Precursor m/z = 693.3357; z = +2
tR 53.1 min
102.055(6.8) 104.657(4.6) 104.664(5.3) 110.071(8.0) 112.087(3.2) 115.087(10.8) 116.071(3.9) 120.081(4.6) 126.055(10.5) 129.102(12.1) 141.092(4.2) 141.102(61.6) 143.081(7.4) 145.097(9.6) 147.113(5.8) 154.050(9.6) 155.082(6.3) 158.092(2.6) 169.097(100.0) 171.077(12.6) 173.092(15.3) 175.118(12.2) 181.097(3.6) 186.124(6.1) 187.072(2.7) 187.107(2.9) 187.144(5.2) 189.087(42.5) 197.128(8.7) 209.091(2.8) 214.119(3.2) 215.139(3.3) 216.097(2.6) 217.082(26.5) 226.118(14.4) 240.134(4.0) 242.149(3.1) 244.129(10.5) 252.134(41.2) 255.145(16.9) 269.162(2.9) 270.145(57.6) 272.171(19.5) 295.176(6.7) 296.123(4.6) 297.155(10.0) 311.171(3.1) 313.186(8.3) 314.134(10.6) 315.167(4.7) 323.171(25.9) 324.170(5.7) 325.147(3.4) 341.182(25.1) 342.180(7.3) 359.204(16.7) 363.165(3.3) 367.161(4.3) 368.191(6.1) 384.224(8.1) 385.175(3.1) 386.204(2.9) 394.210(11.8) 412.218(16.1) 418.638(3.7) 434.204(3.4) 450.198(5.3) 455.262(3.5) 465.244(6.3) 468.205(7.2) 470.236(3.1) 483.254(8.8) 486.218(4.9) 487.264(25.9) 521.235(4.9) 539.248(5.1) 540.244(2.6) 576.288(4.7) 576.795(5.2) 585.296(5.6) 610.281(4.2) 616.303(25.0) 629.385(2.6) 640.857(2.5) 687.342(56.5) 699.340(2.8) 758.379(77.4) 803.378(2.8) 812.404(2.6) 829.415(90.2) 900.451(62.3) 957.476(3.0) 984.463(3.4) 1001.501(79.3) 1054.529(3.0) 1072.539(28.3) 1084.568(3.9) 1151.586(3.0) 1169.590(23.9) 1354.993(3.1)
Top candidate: SEPATAAAAEQSPR (confidence 99%)
Precursor mass error: -1.0 ppm | Explained intensity: 79% | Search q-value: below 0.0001 | Measured neutral mass: 1384.657 Da
What each peak is: 175.118 (y1 +R), 272.171 (y2 +P), 359.204 (y3 +S), 487.264 (y4 +Q), 616.303 (y5 +E), 687.342 (y6 +A), 758.379 (y7 +A), 829.415 (y8 +A), 900.451 (y9 +A), 1001.501 (y10 +T), 1072.539 (y11 +A), 1169.590 (y12 +P), 585.296 (y12++), 217.082 (b2 +SE), 314.134 (b3 +P), 385.175 (b4 +A), 486.218 (b5 +T), 158.092 (y1-NH3), 255.145 (y2-NH3), 342.180 (y3-NH3), 470.236 (y4-NH3), 984.463 (y10-NH3), 1054.529 (y11-H2O), 1151.586 (y12-H2O), 576.288 (y12-H2O++), 296.123 (b3-H2O), 367.161 (b4-H2O), 468.205 (b5-H2O), 539.248 (b6-H2O), 610.281 (b7-H2O), 189.087 (a2), 115.087 (int AA-CO), 141.102 (int PA-CO), 143.081 (int AA), 145.097 (int AT-CO), 155.082 (int AT-H2O), 169.097 (int PA), 173.092 (int AT), 214.119 (int AAA), 216.097 (int QS), 226.118 (int ATA-H2O), 244.129 (int ATA), 252.134 (int PAT-H2O), 270.145 (int PAT), 315.167 (int ATAA), 341.182 (int PATA), 412.218 (int PATAA), 483.254 (int PATAAA), 102.055 (immonium E), 112.087 (immonium R-NH3)

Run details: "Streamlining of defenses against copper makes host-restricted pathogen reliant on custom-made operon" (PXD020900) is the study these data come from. Species of origin: Bordetella bronchiseptica. Sample details: material: cells; medium: Stainer-Scholte medium. Cleaved with trypsin. Note that the instrument was Q Exactive.